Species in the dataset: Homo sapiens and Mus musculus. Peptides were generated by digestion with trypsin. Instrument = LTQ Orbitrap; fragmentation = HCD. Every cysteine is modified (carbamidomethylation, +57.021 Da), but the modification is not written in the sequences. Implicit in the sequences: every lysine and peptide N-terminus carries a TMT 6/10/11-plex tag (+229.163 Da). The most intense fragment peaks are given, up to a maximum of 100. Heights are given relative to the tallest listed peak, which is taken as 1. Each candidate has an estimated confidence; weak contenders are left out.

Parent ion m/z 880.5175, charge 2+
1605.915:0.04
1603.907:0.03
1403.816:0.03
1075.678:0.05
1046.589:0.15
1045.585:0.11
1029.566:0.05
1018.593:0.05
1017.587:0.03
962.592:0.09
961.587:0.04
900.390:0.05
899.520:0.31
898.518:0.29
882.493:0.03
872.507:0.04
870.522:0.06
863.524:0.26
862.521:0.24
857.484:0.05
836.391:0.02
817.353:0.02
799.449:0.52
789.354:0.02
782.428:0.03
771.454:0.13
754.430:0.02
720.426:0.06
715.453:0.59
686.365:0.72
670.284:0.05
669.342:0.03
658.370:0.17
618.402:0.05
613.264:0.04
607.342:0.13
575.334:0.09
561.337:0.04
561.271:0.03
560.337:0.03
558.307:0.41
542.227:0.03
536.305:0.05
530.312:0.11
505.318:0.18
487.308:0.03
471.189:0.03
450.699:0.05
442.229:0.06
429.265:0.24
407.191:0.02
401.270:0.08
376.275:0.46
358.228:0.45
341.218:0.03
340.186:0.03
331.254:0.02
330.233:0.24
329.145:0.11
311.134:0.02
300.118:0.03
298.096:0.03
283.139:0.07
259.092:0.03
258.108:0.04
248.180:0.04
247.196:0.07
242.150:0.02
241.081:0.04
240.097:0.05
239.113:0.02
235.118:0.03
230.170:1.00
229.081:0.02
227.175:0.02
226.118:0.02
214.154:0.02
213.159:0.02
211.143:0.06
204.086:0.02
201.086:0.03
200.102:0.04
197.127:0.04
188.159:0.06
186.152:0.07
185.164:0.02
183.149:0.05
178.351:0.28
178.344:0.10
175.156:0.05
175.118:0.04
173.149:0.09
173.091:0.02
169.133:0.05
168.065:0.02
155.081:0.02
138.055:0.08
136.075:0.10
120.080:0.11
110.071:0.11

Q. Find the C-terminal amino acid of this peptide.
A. Lysine, written K.

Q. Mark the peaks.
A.
230.170 → tag ion
686.365 → b4
715.453 → y4
799.449 → b5
376.275 → y1
358.228 → b1
558.307 → b3
899.520 → b6 isotope
898.518 → b6
863.524 → y5 isotope
330.233 → a1
429.265 → b2
862.521 → y5
505.318 → y2
658.370 → a4
771.454 → a5
530.312 → a3
120.080 → imm F
1045.585 → b7
329.145 → internal AEQ
401.270 → a2
442.229 → internal AEQL
870.522 → a6
211.143 → internal PL
618.402 → y3
183.149 → internal PL-CO
240.097 → internal EQ-H2O
961.587 → y6
258.108 → internal EQ
669.342 → b4-NH3
341.218 → internal QLV
201.086 → internal AE
340.186 → internal PLE
1017.587 → a7
487.308 → y2-H2O
782.428 → b5-NH3
213.159 → internal LV
242.150 → internal QL
173.091 → internal AE-CO
214.154 → internal QL-CO
311.134 → internal AEQ-H2O
185.164 → internal LV-CO

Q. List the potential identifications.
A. QAEQLVFPLEK
P(correct): 99%

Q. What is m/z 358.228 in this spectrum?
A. mz=358.228; ion=b1; description=the first residue (Q), charge 1+

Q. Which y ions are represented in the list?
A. y1, y2, y3, y4, y5 and y6.